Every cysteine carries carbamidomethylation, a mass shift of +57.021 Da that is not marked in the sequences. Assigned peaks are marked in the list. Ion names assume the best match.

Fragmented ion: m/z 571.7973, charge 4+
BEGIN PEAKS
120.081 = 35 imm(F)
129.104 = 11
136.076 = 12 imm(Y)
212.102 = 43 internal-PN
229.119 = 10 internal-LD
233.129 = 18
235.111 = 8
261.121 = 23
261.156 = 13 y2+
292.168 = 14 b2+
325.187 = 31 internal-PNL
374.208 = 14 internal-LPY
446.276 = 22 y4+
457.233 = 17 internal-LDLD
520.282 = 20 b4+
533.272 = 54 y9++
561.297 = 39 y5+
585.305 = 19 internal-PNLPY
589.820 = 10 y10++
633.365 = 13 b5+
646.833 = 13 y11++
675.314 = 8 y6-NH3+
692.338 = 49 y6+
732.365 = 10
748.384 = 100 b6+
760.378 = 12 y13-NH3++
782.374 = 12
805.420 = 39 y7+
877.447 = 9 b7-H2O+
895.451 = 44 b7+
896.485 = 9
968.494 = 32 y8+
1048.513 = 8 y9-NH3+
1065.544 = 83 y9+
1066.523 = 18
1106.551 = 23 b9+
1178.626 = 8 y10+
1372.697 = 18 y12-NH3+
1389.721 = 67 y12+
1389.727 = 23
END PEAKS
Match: YKLDLDFPNLPYLMDGKNK - 0.99
Precursor mass error: -0.4 ppm
Explained intensity: 87%
Cleavages seen: 14 of 18
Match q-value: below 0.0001
Observed mass: 2283.160 Da

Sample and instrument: This one is from Sus scrofa domesticus. Protease used: trypsin. The peptides were measured on TripleTOF 5600.